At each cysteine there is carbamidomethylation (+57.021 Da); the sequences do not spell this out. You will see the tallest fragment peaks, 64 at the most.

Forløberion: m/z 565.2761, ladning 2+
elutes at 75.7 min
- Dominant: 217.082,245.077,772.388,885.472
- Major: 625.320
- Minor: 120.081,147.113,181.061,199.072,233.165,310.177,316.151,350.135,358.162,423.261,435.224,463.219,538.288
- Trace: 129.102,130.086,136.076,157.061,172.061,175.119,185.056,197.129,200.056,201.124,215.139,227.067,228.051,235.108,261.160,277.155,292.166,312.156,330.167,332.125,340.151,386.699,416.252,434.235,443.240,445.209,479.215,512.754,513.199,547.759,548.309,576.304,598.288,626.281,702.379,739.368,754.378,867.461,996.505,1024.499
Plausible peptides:
  DELFSDIYK	very high
Mods: none | Monoisotopic mass: 1128.5339 Da | Precursor mass error: +3.3 ppm | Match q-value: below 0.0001 | Source protein: Translationally-controlled tumor protein (Tpt1, A0A8C2MTK2) | Residues whose order the peaks leave open: D1-E2
Explained peaks: {"147.113": "y1 +K", "310.177": "y2 +Y", "423.261": "y3 +I", "538.288": "y4 +D", "625.320": "y5 +S", "772.388": "y6 +F", "386.699": "y6^2", "885.472": "y7 +L", "443.240": "y7^2", "245.077": "b2 +DE", "358.162": "b3 +L", "129.102": "y1-H2O", "130.086": "y1-NH3", "292.166": "y2-H2O", "754.378": "y6-H2O", "867.461": "y7-H2O", "434.235": "y7-H2O^2", "996.505": "y8-H2O", "227.067": "b2-H2O", "340.151": "b3-H2O", "217.082": "a2", "330.167": "a3", "233.165": "internal LF-CO", "235.108": "internal FS", "261.160": "internal LF", "277.155": "internal IY", "316.151": "internal SDI", "332.125": "internal FSD-H2O", "350.135": "internal FSD", "463.219": "internal LFSD", "479.215": "internal SDIY", "120.081": "immonium F", "136.076": "immonium Y"}

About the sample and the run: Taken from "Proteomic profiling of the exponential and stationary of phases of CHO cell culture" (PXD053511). Organism of origin: Cricetulus griseus. Sample details: strain: CHO-K1GS (non-antibody producing); material: cell pellet; medium: CD FortiCHO with 4 mM L-glutamine; treatment: cycloheximide before harvest; dose: 100 µg/ml for 5 min; time: 96 h (exponential phase). The peptides come from proteins digested with trypsin. Spectra were recorded on Orbitrap Eclipse using HCD fragmentation.